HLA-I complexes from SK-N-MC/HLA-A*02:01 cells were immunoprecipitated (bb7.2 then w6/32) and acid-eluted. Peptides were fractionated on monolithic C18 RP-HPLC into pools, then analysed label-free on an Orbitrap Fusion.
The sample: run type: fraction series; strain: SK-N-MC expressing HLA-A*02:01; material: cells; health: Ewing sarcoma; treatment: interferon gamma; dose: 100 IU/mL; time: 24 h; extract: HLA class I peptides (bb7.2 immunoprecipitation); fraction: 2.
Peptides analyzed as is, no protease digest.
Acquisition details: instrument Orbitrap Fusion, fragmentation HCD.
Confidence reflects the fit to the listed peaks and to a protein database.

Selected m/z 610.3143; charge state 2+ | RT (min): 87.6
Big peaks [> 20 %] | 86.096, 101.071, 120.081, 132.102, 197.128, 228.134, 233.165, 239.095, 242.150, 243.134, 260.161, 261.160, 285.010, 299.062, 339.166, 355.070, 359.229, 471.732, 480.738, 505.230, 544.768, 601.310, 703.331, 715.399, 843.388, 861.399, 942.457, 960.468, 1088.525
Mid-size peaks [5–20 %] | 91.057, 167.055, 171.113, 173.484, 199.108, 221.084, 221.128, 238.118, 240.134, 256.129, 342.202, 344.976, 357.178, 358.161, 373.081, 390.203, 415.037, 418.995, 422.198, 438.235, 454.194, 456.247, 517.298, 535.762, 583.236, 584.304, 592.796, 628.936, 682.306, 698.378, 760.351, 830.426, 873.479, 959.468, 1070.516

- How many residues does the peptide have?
  A total of 11 residues.

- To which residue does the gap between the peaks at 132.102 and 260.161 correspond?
  The gap amounts to 128.059; the matching residue is glutamine (Q) at residue mass 128.059.

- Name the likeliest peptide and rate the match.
  FLEDPTGTVQL
Conf.: 99%
Also possible: none

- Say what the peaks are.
  86.096 imm(L/I)
101.071 imm(Q)
120.081 imm(F)
132.102 y1
171.113 int PT-CO
199.108 int PT
228.134 int VQ
233.165 a2
238.118 int PTG-H2O
242.150 y2-H2O
243.134 y2-NH3
256.129 int PTG
260.161 y2
261.160 b2
342.202 y3-NH3
357.178 int PTGT
358.161 int LED
359.229 y3
390.203 b3
456.247 int PTGTV
505.230 b4
517.298 y5
584.304 int PTGTVQ
601.310 p-H2O 2+
698.378 y7-NH3
703.331 b6
715.399 y7
760.351 b7
830.426 y8
843.388 b8-H2O
861.399 b8
942.457 b9-H2O
959.468 y9
960.468 b9
1070.516 b10-H2O
1088.525 b10

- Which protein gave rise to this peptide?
  DNA polymerase epsilon subunit 2 (POLE2, P56282), residues 196 to 206.

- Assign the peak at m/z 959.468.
  Identity of m/z 959.468: y9 - the last 9 residues (EDPTGTVQL), charge 1+.

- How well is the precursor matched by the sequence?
  m/z (calc) = 610.3139; error = +0.7 ppm.

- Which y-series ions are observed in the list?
  y1, y2, y3, y5, y7, y8 and y9.